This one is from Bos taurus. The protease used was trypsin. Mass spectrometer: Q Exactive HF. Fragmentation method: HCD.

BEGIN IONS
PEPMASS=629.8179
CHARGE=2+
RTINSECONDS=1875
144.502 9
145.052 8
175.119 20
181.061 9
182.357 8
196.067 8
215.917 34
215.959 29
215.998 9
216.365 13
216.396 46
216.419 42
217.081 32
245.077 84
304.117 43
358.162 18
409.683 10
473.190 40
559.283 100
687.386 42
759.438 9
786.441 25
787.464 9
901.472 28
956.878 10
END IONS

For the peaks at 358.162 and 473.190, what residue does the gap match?
Taking the difference yields 115.028, in agreement with aspartate (D), residue mass 115.027.

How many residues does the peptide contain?
Residues: 11.

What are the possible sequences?
1) DELDVKPEGTR 99%

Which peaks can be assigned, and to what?
175.119	y1
217.081	a2
245.077	b2
358.162	b3
473.190	b4
559.283	y5
687.386	y6
786.441	y7
901.472	y8